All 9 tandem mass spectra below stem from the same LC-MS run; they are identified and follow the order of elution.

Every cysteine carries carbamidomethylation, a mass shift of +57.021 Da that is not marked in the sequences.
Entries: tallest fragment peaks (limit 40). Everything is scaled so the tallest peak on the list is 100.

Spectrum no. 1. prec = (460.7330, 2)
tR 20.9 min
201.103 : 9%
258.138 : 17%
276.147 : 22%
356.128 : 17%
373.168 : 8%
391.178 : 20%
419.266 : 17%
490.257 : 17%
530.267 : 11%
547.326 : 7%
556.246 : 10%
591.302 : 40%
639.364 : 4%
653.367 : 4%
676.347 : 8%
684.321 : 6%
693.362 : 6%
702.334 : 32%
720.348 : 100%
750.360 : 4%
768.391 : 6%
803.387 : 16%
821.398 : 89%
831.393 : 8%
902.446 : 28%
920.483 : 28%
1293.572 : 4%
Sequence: VTETVDEK
Est. probability: 99%
Competing matches: none
Mods: none
Formula: C38H65N9O17
Precursor mass error: +1.7 ppm
Cleavages seen: 5 of 7
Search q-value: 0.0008
Neutral mass: 919.451 Da
Order taken from the database: D6-K8
Labelled peaks: 373.168: y3-H2O; 391.178: y3; 490.257: y4; 591.302: y5; 702.334: y6-H2O; 720.348: y6; 803.387: y7-H2O; 821.398: y7

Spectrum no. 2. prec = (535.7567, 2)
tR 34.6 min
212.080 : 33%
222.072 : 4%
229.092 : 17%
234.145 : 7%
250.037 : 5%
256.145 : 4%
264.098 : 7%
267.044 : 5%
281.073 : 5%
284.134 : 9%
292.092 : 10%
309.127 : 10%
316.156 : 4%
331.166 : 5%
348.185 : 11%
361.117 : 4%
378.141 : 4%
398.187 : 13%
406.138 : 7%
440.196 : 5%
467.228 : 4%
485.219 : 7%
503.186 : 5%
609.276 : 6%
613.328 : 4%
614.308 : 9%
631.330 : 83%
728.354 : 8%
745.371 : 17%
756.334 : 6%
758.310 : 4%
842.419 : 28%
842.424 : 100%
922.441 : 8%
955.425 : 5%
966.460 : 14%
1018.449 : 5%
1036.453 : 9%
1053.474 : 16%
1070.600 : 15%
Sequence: NNPNPWNSK
Est. probability: 99%
Competing matches: none
Mods: none
Formula: C46H67N15O15
Precursor mass error: +4.4 ppm
Cleavages seen: 5 of 8
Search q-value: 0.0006
Neutral mass: 1069.499 Da
Order taken from the database: P5-W6, S8-K9
Labelled peaks: 229.092: b2; 234.145: y2; 331.166: y3-NH3; 348.185: y3; 398.187: NPW internal; 440.196: b4; 485.219: PWNS internal; 609.276: PNPWN internal; 631.330: y5; 745.371: y6; 842.419: y7

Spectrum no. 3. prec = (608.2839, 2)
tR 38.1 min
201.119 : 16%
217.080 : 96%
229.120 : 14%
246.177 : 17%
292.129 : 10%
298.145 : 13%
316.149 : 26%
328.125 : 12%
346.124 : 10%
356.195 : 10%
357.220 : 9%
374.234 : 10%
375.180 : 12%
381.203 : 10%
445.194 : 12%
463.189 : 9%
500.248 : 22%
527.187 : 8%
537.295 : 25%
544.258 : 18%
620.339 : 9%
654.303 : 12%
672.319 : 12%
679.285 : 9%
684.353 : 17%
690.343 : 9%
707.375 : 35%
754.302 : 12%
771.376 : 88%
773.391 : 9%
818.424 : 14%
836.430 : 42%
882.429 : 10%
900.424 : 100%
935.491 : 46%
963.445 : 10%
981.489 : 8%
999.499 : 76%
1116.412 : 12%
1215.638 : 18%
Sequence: SEVESM[+15.9949]YQVK
Est. probability: 99%
Competing matches: none
Mods: oxidation on M6
Formula: C51H82N12O20S
Precursor mass error: +3.6 ppm
Cleavages seen: 6 of 9
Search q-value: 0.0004
Neutral mass: 1214.553 Da
Order taken from the database: S1-E2, S5-M6, V9-K10
Labelled peaks: 217.080: b2; 246.177: y2; 292.129: YQ internal; 298.145: b3-H2O; 316.149: b3; 374.234: y3; 445.194: b4; 463.189: VESM[+15.9949] internal; 500.248: y8 2+; 537.295: y4; 620.339: y5-CH4SO; 707.375: y6-CH4SO; 771.376: y6; 900.424: y7; 981.489: y8-H2O; 999.499: y8

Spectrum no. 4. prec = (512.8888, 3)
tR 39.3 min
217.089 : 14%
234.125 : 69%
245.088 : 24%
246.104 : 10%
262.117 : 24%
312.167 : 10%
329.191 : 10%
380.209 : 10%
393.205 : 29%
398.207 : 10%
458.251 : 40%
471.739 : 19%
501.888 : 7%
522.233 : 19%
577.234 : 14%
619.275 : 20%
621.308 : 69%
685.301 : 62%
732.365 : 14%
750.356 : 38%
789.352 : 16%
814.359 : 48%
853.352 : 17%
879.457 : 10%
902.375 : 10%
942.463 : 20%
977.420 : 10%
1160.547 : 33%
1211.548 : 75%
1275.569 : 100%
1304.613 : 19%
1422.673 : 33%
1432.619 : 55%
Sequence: NFDAM[+15.9949]KEYEAM[+15.9949]R
Est. probability: 90%
Competing matches: none
Mods: oxidation on M5 and oxidation on M11
Formula: C64H97N17O23S2
Precursor mass error: +4.0 ppm
Cleavages seen: 3 of 11
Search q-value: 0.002
Neutral mass: 1535.645 Da
Order taken from the database: N1-F2, D3-E7, E9-R12
Labelled peaks: 234.125: a2; 245.088: b2-NH3; 262.117: b2; 329.191: y3-CH4SO; 522.233: y4; 685.301: y5

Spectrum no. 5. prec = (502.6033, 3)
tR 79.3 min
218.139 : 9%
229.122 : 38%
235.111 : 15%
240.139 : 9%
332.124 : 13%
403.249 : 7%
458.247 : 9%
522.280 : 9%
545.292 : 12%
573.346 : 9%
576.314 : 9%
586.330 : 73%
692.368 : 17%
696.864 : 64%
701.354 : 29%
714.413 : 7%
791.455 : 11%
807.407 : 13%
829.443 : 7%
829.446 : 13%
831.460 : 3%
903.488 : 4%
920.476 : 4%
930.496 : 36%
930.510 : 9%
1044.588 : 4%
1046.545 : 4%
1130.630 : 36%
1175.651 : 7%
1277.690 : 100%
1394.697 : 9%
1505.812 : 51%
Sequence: LDFSITKDPAAEAK
Est. probability: 99%
Competing matches: none
Mods: none
Formula: C67H108N16O23
Precursor mass error: +7.1 ppm
Cleavages seen: 8 of 13
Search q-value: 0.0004
Neutral mass: 1504.788 Da
Order taken from the database: P9-K14
Labelled peaks: 229.122: b2; 235.111: FS internal; 240.139: PAA internal; 522.280: y10 2+; 576.314: b5; 586.330: y6; 696.864: y13 2+; 701.354: y7; 829.443: y8; 920.476: b8; 930.496: y9; 1130.630: y11; 1277.690: y12; 1505.812: p

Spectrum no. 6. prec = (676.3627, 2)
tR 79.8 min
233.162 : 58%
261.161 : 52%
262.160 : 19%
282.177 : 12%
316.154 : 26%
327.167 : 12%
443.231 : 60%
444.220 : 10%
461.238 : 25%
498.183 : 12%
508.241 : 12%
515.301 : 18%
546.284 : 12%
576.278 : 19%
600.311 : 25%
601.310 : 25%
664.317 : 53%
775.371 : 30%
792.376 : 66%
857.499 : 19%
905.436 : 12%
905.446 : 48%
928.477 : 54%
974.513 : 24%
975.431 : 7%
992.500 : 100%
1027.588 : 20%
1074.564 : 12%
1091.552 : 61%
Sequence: LFVSLQGM[+15.9949]QGAGK
Est. probability: 90%
Competing matches: none
Mods: oxidation on M8
Formula: C59H98N16O18S
Precursor mass error: +10.6 ppm
Cleavages seen: 5 of 12
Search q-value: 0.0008
Neutral mass: 1350.711 Da
Order taken from the database: L1-F2, G7-K13
Labelled peaks: 233.162: a2; 261.161: b2; 443.231: y5-NH3; 546.284: y11 2+; 600.311: y7-CH4SO; 664.317: y7; 792.376: y8; 905.446: y9; 992.500: y10; 1091.552: y11

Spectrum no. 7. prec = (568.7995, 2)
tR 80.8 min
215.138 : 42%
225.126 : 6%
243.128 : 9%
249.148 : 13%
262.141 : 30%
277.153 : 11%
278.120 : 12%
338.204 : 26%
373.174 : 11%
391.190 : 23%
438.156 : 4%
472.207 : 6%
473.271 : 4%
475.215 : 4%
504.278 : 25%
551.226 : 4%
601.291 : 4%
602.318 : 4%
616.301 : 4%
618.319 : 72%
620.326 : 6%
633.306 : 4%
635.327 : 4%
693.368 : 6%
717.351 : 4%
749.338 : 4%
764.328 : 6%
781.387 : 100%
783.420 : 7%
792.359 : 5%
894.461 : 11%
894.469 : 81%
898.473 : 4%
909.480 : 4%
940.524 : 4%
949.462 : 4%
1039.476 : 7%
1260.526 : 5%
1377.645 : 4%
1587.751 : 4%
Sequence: EILYNLEDK
Est. probability: 99%
Competing matches: none
Mods: none
Formula: C51H81N11O18
Precursor mass error: +7.3 ppm
Cleavages seen: 6 of 8
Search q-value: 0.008
Neutral mass: 1135.584 Da
Order taken from the database: N5-L6, D8-K9
Labelled peaks: 215.138: a2; 225.126: b2-H2O; 262.141: y2; 338.204: b3-H2O; 373.174: y3-H2O; 391.190: y3; 472.207: NLED internal; 504.278: y8 2+; 601.291: y5-NH3; 616.301: b5-NH3; 618.319: y5; 781.387: y6; 894.461: y7

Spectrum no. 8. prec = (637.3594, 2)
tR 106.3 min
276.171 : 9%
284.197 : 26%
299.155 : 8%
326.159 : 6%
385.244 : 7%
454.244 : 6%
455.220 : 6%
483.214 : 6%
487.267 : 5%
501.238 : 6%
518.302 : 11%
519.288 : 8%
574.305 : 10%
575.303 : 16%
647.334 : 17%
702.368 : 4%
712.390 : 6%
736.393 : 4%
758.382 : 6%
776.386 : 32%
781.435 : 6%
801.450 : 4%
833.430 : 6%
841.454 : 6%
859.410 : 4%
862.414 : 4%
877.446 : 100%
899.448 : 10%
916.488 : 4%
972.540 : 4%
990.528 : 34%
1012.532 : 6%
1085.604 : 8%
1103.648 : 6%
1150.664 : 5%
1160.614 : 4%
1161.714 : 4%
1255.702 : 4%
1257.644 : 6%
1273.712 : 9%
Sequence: LGLLTEELETR
Est. probability: 99%
Competing matches: none
Mods: none
Formula: C55H96N14O20
Precursor mass error: +9.2 ppm
Cleavages seen: 7 of 10
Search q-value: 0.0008
Neutral mass: 1272.704 Da
Order taken from the database: G2-L3, L8-E9, T10-R11
Labelled peaks: 276.171: y2; 284.197: b3; 518.302: y4; 647.334: y5; 758.382: y6-H2O; 776.386: y6; 859.410: y7-H2O; 877.446: y7; 990.528: y8; 1085.604: y9-H2O; 1160.614: y10; 1273.712: p

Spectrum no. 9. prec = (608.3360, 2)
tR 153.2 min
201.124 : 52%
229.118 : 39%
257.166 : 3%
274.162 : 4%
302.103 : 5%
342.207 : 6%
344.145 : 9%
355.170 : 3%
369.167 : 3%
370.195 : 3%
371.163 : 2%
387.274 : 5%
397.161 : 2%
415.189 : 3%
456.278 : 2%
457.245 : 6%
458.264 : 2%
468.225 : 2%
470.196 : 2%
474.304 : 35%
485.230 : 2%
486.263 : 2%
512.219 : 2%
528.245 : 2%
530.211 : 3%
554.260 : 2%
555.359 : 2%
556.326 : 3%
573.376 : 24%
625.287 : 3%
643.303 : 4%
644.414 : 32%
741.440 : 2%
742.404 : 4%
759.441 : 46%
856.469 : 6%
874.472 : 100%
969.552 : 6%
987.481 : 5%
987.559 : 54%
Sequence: DLLDDAVSLVR
Est. probability: 99%
Competing matches: none
Mods: none
Formula: C52H90N14O19
Precursor mass error: +5.6 ppm
Cleavages seen: 7 of 10
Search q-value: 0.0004
Neutral mass: 1214.657 Da
Order taken from the database: D1-L2, L9-R11
Labelled peaks: 201.124: a2; 229.118: b2; 257.166: y2-NH3; 302.103: DDA internal; 342.207: b3; 387.274: y3; 474.304: y4; 554.260: b5-H2O; 555.359: y5-H2O; 573.376: y5; 625.287: b6-H2O; 643.303: b6; 644.414: y6; 741.440: y7-H2O; 742.404: y7-NH3; 759.441: y7; 856.469: y8-H2O; 874.472: y8; 969.552: y9-H2O; 987.559: y9

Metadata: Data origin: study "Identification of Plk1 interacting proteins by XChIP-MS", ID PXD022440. Source species: Xenopus laevis. Recorded for this sample: material: chromatin immunoprecipitate from sperm nuclei replicated in egg extract; extract: formaldehyde cross-linked chromatin immunoprecipitation, in-gel tryptic digest. Enzyme: trypsin. Spectrometer: TripleTOF 4600.